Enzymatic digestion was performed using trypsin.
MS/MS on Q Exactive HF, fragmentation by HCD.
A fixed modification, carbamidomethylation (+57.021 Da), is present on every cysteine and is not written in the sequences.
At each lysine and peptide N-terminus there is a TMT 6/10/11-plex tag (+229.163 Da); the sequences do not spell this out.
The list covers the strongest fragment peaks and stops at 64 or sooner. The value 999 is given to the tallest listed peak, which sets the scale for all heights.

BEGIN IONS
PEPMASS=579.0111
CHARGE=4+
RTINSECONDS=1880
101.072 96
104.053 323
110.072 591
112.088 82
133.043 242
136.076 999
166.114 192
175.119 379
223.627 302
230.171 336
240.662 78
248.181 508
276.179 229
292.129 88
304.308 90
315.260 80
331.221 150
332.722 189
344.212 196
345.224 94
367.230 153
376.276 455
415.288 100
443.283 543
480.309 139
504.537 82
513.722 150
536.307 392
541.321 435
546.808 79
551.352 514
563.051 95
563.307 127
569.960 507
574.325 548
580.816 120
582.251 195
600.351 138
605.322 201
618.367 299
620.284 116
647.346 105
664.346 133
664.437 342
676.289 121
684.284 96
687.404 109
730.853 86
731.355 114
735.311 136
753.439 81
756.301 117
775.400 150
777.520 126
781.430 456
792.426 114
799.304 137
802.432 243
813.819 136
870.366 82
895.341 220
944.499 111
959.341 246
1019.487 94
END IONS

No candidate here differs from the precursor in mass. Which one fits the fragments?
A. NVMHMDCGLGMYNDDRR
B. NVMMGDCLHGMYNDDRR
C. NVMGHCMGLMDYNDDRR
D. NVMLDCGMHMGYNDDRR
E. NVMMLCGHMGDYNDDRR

Answer: D

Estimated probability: 0.99
Fragment assignments: 104.053 is imm. M | 110.072 is imm. H | 112.088 is imm. R-NH3 | 133.043 is imm. C(cam) | 136.076 is imm. Y | 166.114 is y2++ | 175.119 is y1 | 223.627 is y3++ | 230.171 is cleaved tag | 331.221 is y2 | 344.212 is b1 | 415.288 is a2 | 443.283 is b2 | 504.537 is y12+++ | 513.722 is y8++ | 574.325 is b3 | 582.251 is y9++ | 676.289 is y11++ | 687.404 is b4 | 756.301 is y12++ | 802.432 is b5 | 813.819 is y13++ | 870.366 is y14++ | 1019.487 is b7